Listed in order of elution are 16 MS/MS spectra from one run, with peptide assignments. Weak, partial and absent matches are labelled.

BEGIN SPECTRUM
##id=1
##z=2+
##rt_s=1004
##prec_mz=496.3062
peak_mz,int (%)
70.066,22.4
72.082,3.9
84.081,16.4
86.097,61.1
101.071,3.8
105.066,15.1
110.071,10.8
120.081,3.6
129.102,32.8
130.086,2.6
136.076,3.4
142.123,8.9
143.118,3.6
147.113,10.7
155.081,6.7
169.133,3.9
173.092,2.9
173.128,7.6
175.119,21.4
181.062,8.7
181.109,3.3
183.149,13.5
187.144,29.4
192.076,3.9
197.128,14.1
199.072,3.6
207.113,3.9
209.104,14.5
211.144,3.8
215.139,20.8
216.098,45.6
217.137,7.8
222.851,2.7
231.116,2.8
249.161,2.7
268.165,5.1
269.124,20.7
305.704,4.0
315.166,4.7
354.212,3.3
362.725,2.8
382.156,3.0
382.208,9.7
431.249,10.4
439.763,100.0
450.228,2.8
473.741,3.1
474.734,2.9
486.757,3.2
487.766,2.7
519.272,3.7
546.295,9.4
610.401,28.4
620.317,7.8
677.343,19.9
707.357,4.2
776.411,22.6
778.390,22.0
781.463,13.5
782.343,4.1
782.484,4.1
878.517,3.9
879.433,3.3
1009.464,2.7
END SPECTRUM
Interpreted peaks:
| m/z | ion |
|---|---|
| 175.119 | y1 +R |
| 610.401 | y5 |
| 305.704 | y5^2 |
| 362.725 | y6^2 +N |
| 781.463 | y7 +G |
| 878.517 | y8 +P |
| 439.763 | y8^2 |
| 211.144 | b2 +IP |
| 268.165 | b3 +G |
| 382.208 | b4 +N |
| 354.212 | y6-NH3^2 |
| 431.249 | y8-NH3^2 |
| 183.149 | a2 |
| 155.081 | PG internal |
| 269.124 | PGN internal |
| 70.066 | immonium P |
| 84.081 | immonium K-NH3 |
| 86.097 | immonium L/I |
Best hit: IPGNPPLKR
Chance of being right: 0.60
Not ruled out: -

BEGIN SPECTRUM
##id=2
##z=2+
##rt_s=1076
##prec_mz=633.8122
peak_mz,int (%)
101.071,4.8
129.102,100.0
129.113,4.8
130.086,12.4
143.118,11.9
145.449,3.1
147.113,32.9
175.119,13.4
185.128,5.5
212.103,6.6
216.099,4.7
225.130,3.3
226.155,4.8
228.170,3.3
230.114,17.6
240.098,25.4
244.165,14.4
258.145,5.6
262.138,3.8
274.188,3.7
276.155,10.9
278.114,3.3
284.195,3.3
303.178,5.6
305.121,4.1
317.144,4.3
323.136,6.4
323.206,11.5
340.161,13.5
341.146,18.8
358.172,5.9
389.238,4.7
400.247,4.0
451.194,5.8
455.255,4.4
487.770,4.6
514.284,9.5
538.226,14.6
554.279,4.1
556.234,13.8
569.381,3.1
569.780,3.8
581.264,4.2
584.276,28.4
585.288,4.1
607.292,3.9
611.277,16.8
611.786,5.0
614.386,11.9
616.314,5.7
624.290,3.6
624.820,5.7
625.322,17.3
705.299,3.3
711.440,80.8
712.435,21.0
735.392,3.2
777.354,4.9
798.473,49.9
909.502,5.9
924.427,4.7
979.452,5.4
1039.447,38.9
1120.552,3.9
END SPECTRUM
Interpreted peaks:
| m/z | ion |
|---|---|
| 147.113 | y1 +K |
| 262.138 | y2 +D |
| 777.354 | y6 |
| 924.427 | y7 +F |
| 1039.447 | y8 +D |
| 584.276 | y9^2 +K |
| 228.170 | b2 +VK |
| 129.102 | y1-H2O |
| 130.086 | y1-NH3 |
| 101.071 | immonium Q |
Best hit: VKDFC[+57.0215]QNLDK
Chance of being right: 0.90
Not ruled out: -
Bonds covered: 6 of 9
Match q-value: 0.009
From protein: Protein phosphatase PP2A regulatory subunit A (PSYICH_LOCUS15437, A0A9P0D5U4)
Residues: 308-317
Taxon: Psylliodes chrysocephalus

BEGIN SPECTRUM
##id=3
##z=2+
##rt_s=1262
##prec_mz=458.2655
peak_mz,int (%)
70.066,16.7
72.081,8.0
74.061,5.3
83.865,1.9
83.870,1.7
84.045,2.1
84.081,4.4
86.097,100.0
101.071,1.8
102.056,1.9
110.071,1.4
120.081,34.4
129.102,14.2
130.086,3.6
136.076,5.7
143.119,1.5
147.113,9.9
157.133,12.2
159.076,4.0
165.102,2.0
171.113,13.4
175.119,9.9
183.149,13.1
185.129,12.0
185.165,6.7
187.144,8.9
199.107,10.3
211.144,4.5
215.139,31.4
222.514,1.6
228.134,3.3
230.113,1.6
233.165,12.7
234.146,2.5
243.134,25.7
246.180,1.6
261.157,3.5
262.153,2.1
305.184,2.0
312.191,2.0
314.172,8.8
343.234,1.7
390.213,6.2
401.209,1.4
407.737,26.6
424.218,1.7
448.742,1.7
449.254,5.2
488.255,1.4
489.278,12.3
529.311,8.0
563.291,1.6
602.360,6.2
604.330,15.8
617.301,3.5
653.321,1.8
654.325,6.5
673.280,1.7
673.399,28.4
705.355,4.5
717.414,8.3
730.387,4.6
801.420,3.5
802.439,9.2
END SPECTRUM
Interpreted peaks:
| m/z | ion |
|---|---|
| 175.119 | y1 +R |
| 262.153 | y2 +S |
| 390.213 | y3 +Q |
| 489.278 | y4 +V |
| 602.360 | y5 +L |
| 673.399 | y6 +A |
| 802.439 | y7 +E |
| 243.134 | b2 +IE |
| 314.172 | b3 +A |
| 215.139 | a2 |
| 157.133 | AL-CO internal |
| 185.129 | AL internal |
| 228.134 | VQ internal |
| 72.081 | immonium V |
| 84.045 | immonium E-H2O |
| 86.097 | immonium L/I |
| 101.071 | immonium Q |
| 102.056 | immonium E |
Best hit: IEALVQSR
Chance of being right: 0.98
Not ruled out: -
Bonds covered: 7 of 7
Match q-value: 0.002
From protein: Uncharacterized protein (PSYICH_LOCUS1829, A0A9P0CFR6)
Residues: 120-127
Taxon: Psylliodes chrysocephalus

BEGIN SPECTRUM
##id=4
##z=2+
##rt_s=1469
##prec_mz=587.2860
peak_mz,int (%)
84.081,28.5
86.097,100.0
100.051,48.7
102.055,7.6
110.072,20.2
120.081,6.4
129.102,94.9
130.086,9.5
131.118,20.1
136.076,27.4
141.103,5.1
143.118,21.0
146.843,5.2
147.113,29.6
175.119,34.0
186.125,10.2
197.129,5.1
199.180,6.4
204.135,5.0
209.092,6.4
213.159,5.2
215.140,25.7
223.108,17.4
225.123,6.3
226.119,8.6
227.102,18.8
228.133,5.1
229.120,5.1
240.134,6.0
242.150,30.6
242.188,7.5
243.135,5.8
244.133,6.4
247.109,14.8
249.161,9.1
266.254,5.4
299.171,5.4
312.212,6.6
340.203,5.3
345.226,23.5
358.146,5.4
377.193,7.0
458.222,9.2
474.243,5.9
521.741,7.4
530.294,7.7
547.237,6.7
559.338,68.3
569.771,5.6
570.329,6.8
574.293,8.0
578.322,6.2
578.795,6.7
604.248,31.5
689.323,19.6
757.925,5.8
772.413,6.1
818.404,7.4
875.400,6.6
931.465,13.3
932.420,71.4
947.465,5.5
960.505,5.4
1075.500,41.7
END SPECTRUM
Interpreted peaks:
| m/z | ion |
|---|---|
| 175.119 | y1 +R |
| 244.133 | y5^2 |
| 574.293 | y6 +S |
| 689.323 | y7 +D |
| 875.400 | y8 +W |
| 932.420 | y9 +G |
| 242.150 | b2 +LQ |
| 299.171 | b3 +G |
| 521.741 | y10-H2O^2 |
| 225.123 | b2-NH3 |
| 86.097 | immonium L/I |
Best hit: LQGWDSTGGPR
Chance of being right: 0.90
Not ruled out: -
Bonds covered: 6 of 10
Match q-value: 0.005
From protein: Moesin/ezrin/radixin homolog 1 (PSYICH_LOCUS1352, A0A9P0CCC7)
Residues: 621-631
Taxon: Psylliodes chrysocephalus

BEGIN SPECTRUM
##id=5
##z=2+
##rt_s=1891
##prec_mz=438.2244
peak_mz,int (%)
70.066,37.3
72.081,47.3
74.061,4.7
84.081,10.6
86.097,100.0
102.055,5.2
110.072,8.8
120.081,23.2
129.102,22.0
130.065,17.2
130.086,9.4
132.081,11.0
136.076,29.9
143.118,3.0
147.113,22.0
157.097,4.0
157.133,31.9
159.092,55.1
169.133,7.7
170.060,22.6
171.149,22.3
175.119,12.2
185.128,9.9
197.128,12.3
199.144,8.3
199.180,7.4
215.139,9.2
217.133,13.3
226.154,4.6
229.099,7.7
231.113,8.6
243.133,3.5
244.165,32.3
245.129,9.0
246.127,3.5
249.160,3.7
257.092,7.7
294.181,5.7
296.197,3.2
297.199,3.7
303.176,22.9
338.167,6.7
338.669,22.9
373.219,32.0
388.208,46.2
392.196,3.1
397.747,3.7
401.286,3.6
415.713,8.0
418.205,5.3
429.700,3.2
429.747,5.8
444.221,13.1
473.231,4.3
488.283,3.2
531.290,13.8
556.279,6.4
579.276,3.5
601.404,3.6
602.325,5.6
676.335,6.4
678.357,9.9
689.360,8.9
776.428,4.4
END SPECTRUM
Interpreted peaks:
| m/z | ion |
|---|---|
| 175.119 | y1 +R |
| 303.176 | y2 +Q |
| 418.205 | y3 +D |
| 531.290 | y4 +L |
| 689.360 | y6 +GT |
| 74.061 | immonium T |
| 86.097 | immonium L/I |
| 159.092 | immonium W |
Best hit: WGTLDQR
Chance of being right: 0.75
Not ruled out: -

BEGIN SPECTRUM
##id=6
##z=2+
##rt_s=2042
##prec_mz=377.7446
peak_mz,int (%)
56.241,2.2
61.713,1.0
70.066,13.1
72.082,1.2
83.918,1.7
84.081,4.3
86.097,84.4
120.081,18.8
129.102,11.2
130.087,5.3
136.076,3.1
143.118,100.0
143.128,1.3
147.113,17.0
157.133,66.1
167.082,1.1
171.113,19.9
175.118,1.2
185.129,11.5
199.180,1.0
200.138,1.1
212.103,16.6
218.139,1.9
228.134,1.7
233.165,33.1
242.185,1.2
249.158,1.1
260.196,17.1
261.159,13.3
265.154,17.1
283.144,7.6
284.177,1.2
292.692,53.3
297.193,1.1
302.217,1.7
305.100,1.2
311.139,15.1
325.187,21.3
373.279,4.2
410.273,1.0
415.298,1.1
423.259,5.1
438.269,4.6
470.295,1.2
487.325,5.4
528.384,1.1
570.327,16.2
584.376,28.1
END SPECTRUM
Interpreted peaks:
| m/z | ion |
|---|---|
| 147.113 | y1 +K |
| 260.196 | y2 +L |
| 373.279 | y3 +I |
| 487.325 | y4 +N |
| 584.376 | y5 +P |
| 292.692 | y5^2 |
| 171.113 | b2 +GL |
| 129.102 | y1-H2O |
| 130.087 | y1-NH3 |
| 242.185 | y2-H2O |
| 470.295 | y4-NH3 |
| 284.177 | y5-NH3^2 |
| 143.118 | a2 |
| 200.138 | NI-CO internal |
| 212.103 | PN internal |
| 228.134 | NI internal |
| 325.187 | LPN internal |
| 438.269 | LPNI internal |
| 70.066 | immonium P |
| 84.081 | immonium K-NH3 |
| 86.097 | immonium L/I |
Best hit: GLPNILK
Chance of being right: 0.85
Not ruled out: -
Bonds covered: 5 of 6
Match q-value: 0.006
From protein: C-1-tetrahydrofolate synthase, cytoplasmic (PSYICH_LOCUS15104, A0A9P0GLG2)
Residues: 764-770
Taxon: Psylliodes chrysocephalus

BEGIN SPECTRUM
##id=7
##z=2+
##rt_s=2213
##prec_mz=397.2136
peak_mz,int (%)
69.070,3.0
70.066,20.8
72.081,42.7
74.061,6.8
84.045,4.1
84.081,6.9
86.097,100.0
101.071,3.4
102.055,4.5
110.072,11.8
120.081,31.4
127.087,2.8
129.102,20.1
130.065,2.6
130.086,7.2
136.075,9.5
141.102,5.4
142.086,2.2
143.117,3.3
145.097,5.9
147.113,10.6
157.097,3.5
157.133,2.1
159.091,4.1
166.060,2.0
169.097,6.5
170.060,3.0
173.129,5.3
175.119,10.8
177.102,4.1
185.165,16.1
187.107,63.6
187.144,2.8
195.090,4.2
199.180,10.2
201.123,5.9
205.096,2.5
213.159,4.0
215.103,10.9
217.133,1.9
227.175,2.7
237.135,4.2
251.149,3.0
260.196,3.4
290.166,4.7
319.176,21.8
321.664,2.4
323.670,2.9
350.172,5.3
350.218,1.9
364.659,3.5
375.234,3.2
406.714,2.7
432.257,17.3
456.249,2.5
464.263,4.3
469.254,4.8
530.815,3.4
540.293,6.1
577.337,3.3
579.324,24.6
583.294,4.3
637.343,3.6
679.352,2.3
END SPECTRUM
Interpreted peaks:
| m/z | ion |
|---|---|
| 175.119 | y1 +R |
| 375.234 | y3 +SL |
| 432.257 | y4 +G |
| 579.324 | y5 +F |
| 290.166 | y5^2 |
| 215.103 | b2 +DV |
| 187.107 | a2 |
| 173.129 | SL-CO internal |
| 177.102 | FG-CO internal |
| 201.123 | SL internal |
| 205.096 | FG internal |
| 72.081 | immonium V |
| 86.097 | immonium L/I |
| 120.081 | immonium F |
Best hit: DVFGSLR
Chance of being right: 0.35
Not ruled out: -

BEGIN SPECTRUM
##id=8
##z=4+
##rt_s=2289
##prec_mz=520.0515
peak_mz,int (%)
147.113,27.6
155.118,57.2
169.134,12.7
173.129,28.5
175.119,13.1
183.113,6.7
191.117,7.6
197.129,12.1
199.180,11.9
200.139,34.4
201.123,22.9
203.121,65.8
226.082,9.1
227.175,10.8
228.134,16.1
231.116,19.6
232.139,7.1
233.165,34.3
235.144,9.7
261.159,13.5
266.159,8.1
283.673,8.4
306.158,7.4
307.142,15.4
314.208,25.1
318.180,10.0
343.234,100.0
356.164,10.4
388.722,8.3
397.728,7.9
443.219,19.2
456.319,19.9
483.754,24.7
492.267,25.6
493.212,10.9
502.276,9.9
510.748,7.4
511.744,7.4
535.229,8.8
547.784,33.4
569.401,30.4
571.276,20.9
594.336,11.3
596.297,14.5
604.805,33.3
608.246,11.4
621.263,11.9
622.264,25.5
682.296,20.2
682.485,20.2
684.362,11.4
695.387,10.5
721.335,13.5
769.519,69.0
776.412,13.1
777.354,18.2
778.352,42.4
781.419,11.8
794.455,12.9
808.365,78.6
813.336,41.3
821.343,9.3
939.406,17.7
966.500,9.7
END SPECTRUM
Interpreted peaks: nothing assigned
Best hit: no confident match

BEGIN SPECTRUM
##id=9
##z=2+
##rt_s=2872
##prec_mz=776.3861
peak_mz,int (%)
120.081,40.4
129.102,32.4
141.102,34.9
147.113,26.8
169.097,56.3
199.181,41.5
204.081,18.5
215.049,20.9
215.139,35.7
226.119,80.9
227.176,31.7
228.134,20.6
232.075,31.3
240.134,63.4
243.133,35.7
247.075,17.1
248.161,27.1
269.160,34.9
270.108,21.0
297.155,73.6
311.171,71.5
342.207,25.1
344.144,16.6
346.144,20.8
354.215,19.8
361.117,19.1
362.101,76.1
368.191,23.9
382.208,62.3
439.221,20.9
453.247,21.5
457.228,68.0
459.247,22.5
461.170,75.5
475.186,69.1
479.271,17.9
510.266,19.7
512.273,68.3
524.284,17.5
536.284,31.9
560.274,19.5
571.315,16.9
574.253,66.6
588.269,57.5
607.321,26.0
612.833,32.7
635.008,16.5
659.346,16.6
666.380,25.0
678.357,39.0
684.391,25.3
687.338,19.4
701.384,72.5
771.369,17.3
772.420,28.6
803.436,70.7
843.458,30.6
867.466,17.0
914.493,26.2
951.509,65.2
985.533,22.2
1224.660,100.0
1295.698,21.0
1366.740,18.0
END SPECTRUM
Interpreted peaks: nothing assigned
Best hit: unidentified

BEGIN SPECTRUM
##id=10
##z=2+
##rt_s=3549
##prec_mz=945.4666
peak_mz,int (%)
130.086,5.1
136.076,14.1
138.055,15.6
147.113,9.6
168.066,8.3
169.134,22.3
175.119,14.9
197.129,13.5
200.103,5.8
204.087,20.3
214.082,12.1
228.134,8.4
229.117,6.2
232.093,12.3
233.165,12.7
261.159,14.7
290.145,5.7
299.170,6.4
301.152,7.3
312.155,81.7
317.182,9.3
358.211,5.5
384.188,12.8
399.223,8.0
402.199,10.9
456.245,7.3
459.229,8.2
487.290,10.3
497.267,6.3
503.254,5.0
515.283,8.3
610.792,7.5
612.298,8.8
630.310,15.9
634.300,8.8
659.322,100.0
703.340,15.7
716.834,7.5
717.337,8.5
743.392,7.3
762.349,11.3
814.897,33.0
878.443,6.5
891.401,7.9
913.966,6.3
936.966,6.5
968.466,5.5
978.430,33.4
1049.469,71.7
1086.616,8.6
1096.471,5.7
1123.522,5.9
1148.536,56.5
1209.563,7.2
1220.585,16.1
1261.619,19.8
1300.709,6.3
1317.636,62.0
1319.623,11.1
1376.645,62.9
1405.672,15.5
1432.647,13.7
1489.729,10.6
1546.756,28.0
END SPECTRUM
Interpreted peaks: nothing assigned
Best hit: no peptide assigned

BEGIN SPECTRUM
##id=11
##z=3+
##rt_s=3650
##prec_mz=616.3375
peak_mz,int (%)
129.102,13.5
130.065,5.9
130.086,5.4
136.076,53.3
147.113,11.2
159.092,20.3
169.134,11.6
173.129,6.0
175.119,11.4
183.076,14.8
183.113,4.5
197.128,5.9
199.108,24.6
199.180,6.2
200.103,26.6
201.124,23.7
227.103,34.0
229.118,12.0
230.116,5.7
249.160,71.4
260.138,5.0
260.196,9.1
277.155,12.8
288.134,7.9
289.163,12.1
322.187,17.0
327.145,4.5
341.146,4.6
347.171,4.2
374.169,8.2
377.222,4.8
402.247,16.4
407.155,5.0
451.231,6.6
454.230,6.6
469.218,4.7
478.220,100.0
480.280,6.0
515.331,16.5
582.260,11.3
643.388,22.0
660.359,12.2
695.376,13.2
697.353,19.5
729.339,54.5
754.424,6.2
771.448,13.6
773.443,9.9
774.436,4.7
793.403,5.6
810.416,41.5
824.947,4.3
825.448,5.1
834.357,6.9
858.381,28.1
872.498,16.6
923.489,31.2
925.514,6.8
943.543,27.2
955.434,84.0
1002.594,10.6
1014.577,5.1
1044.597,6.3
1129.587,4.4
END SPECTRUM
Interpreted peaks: nothing assigned
Best hit: no peptide assigned

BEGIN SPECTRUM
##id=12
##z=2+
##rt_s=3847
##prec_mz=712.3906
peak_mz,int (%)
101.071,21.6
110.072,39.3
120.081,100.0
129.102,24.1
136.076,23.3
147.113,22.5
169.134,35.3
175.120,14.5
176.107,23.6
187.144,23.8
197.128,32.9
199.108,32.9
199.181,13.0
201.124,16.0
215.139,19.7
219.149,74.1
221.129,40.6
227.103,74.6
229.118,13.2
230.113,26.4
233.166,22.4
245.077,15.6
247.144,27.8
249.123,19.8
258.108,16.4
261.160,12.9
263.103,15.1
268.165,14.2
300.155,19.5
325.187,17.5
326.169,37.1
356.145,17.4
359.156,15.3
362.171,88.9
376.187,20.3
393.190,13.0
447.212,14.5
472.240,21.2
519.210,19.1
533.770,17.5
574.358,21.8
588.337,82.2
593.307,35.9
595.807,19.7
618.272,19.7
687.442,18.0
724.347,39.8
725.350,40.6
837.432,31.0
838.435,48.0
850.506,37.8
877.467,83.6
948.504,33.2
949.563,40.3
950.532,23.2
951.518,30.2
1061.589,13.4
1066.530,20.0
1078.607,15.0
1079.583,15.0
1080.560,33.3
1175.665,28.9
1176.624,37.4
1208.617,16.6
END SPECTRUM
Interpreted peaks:
| m/z | ion |
|---|---|
| 147.113 | y1 +K |
| 574.358 | y5 |
| 687.442 | y6 +L |
| 850.506 | y7 +Y |
| 949.563 | y8 +V |
| 1078.607 | y9 +E |
| 1175.665 | y10 +P |
| 588.337 | y10^2 |
| 249.123 | b2 +FT |
| 129.102 | y1-H2O |
| 1061.589 | y9-NH3 |
| 221.129 | a2 |
| 326.169 | PEV internal |
| 101.071 | immonium Q |
| 120.081 | immonium F |
| 136.076 | immonium Y |
Best hit: FTPEVYLSVLQK
Chance of being right: 0.90
Not ruled out: -
Bonds covered: 7 of 11
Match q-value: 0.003
From protein: Luciferin 4-monooxygenase (PSYICH_LOCUS9626, A0A9P0GF39)
Residues: 300-311
Taxon: Psylliodes chrysocephalus
Likely co-fragmented peptide: LTQELLMSLSMR (2+), giving y1 175.120, b2 215.139, y3 393.190, b4 472.240, y5 593.307, y6 724.347, y7 837.432

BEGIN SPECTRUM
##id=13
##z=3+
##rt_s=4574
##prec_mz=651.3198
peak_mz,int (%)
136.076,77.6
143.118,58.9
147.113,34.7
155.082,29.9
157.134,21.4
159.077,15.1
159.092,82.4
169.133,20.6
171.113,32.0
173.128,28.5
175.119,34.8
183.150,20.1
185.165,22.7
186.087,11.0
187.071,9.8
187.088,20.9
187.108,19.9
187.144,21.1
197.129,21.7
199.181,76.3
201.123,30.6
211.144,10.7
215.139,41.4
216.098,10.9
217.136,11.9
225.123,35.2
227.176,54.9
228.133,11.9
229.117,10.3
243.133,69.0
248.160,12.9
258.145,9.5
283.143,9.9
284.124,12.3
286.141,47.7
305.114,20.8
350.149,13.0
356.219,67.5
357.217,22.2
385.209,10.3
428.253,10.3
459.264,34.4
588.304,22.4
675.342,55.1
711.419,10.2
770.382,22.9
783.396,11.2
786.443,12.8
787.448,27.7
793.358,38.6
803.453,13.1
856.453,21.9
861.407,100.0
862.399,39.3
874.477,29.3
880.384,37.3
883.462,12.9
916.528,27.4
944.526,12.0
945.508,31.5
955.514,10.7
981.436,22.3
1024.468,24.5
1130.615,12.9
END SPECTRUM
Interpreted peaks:
| m/z | ion |
|---|---|
| 147.113 | y1 +K |
| 248.160 | y2 +T |
| 793.358 | y7 |
| 880.384 | y8 +S |
| 981.436 | y9 +T |
| 227.176 | b2 +LL |
| 356.219 | b3 +E |
| 199.181 | a2 |
Best hit: LLELLEEMTSGTEEETK
Chance of being right: 0.98
Not ruled out: -
Bonds covered: 7 of 16
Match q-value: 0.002
From protein: UBR-type domain-containing protein (PSYICH_LOCUS7498, A0A9P0GEA6)
Residues: 4281-4297
Taxon: Psylliodes chrysocephalus

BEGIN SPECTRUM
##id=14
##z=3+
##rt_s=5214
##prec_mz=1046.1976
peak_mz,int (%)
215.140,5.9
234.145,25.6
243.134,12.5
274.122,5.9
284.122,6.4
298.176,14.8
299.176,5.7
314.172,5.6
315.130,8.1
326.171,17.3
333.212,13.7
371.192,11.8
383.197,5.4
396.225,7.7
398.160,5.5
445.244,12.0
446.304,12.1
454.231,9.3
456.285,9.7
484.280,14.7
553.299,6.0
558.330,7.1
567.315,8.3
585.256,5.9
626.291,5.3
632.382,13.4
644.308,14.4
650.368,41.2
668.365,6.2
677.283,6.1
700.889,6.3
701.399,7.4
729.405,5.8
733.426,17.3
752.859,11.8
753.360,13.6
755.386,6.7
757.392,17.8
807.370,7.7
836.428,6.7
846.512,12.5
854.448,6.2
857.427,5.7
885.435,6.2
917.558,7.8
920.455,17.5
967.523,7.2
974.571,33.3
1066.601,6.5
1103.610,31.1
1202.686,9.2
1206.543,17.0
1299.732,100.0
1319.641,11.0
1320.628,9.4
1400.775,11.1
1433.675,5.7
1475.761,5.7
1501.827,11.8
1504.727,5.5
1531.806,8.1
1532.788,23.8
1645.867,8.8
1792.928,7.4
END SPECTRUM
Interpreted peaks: nothing assigned
Best hit: not identified

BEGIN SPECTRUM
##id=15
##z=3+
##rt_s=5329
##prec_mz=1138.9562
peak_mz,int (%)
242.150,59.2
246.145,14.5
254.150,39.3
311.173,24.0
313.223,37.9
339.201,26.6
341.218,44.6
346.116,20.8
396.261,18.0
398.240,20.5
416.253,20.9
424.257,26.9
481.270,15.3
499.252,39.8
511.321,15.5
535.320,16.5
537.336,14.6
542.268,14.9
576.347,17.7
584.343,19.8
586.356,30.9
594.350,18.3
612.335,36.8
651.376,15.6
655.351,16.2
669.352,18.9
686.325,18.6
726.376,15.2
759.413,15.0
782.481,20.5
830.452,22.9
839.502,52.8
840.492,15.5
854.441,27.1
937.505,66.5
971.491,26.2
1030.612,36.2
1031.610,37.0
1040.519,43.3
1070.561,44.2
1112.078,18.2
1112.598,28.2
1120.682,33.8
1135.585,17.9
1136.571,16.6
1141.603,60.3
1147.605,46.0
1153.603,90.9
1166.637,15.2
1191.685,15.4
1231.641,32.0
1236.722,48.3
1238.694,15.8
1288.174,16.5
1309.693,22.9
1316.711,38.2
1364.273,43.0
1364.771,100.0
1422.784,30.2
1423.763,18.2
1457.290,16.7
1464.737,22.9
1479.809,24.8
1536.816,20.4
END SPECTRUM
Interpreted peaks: nothing assigned
Best hit: unassigned

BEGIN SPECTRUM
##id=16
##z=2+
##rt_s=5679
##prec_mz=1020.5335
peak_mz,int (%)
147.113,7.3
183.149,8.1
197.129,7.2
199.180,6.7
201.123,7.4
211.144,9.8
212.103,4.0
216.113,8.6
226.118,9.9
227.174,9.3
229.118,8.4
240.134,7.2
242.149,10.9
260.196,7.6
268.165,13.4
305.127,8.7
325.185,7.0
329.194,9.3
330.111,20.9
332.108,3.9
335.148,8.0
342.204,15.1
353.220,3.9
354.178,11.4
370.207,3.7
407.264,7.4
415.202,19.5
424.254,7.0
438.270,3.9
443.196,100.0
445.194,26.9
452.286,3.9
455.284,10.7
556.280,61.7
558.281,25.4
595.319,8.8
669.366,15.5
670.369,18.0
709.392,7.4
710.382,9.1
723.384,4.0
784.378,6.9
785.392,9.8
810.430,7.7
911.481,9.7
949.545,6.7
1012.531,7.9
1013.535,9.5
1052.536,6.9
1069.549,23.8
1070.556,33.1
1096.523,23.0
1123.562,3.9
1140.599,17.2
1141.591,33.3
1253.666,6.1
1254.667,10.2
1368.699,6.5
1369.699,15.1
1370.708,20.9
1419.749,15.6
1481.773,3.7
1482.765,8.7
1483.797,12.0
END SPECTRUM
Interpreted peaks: nothing assigned
Best hit: unassigned

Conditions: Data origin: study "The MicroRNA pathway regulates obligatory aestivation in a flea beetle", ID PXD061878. Sample origin: Psylliodes chrysocephalus. The study asks whether the microRNA pathway regulates obligatory summer dormancy (aestivation) in the cabbage stem flea beetle. Female adults fed dsRNA against Dicer-1 and Drosha, or control dsRNA against GFP, were sampled before aestivation (5 days) and during aestivation (15 days), with controls also at 30 days. Whole-body proteomes were compared by label-free quantification. Sample conditions: material: whole body, adult females (pool of 4). The digest was prepared with trypsin. MS/MS on Q Exactive, fragmentation by HCD.